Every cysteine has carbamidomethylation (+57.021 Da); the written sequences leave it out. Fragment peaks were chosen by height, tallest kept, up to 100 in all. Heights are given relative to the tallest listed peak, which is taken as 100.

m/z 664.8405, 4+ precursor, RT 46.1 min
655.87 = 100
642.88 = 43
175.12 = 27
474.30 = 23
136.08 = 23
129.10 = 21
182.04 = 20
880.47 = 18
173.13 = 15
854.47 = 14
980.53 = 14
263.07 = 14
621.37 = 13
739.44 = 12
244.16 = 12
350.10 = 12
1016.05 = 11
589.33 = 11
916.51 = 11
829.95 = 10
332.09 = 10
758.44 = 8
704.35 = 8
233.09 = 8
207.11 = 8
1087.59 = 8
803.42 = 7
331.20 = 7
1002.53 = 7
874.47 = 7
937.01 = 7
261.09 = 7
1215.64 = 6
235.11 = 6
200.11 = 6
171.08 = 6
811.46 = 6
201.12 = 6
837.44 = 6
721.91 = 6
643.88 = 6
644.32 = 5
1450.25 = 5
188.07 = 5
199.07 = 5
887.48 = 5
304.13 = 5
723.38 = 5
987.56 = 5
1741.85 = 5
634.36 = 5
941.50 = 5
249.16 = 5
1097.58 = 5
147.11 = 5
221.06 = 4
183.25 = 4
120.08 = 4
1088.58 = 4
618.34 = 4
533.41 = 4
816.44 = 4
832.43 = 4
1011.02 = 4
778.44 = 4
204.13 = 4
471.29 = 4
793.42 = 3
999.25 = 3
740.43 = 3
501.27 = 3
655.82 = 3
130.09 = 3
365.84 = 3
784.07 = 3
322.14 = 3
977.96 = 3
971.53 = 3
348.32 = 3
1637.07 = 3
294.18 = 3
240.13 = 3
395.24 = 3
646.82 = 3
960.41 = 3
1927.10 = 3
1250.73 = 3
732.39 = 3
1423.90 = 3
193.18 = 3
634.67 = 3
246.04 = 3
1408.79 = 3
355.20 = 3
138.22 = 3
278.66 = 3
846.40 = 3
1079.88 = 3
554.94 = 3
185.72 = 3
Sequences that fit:
#1 DM[Oxidation]SLYASLTSEKVQSLEGEKLSPK | 0.99
Monoisotopic mass: 2655.3313 Da | Precursor error: +0.6 ppm | Share of listed intensity explained: 29% | Bond coverage: 16 of 23 | From protein: Microtubule-associated protein 1B (MAP1B, P46821) | Protein's organism: Homo sapiens | Precursor neutral mass: 2655.333 Da | Order not shown by the fragments: D1-M2, S10-E11, K12-V13, S15-L16, G18-L21
Assigned peaks:
- 136.08: imm. Y
- 129.10: y1-H2O
- 880.47: y16 2+
- 980.53: y18 2+
- 263.07: b2
- 244.16: y2
- 350.10: b3
- 1016.05: y19 2+
- 829.95: y15 2+
- 332.09: b3-H2O
- 758.44: y7
- 1087.59: y10
- 331.20: y3
- 937.01: y17 2+
- 1215.64: y11
- 721.91: y13 2+
- 199.07: b2-CH4SO
- 887.48: y8
- 304.13: YAS-H2O internal
- 1097.58: y20 2+
- 147.11: y1
- 1088.58: y20-H2O 2+
- 740.43: y7-H2O
- 130.09: y1-NH3
- 322.14: YAS internal
- 971.53: y18-H2O 2+

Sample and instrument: Sample origin: Homo sapiens. Sample conditions: clinical group: histologically normal; time: fetal; material: testis; extract: basic reversed-phase peptide fractionation; method: basic reversed-phase fractionation, LTQ Orbitrap Elite; fraction: 09. The peptides come from proteins digested with trypsin. How were the ions fragmented? By HCD.